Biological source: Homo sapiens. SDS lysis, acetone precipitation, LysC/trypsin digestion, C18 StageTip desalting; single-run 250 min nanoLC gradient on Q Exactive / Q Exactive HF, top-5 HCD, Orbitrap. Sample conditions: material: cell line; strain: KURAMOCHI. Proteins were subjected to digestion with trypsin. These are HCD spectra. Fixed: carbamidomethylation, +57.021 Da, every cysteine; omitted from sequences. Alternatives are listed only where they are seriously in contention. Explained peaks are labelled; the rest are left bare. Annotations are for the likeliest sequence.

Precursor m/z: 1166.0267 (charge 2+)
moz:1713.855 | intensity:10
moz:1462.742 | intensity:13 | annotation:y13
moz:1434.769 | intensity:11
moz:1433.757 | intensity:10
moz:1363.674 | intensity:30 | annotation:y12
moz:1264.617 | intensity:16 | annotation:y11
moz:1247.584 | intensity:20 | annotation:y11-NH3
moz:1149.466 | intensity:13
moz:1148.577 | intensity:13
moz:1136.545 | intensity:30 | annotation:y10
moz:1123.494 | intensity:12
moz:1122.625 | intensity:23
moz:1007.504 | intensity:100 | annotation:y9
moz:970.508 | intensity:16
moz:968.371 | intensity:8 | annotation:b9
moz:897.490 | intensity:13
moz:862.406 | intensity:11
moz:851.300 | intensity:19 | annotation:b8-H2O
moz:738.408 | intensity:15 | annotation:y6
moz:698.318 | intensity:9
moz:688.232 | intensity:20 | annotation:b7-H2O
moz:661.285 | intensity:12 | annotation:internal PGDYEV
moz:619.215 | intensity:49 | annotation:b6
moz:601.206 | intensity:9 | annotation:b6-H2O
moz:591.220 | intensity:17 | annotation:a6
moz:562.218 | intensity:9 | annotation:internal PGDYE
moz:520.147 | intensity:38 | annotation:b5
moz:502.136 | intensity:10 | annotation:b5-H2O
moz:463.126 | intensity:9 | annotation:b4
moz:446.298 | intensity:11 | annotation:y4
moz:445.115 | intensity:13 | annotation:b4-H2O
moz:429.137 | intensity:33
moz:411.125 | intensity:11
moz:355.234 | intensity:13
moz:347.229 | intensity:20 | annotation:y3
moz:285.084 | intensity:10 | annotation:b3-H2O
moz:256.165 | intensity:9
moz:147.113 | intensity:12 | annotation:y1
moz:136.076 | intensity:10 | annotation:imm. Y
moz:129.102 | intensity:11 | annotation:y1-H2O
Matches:
* [Carbamyl]-DGSCGVSYVVQEPGDYEVSIK	0.99
Monoisotopic mass: 2330.0373 Da | Intensity explained: 71% | Organism: Homo sapiens | Observed mass: 2330.039 Da | Residues whose order the peaks leave open: D1-C4, S7-Y8, P13-D15, Y16-E17, S19-I20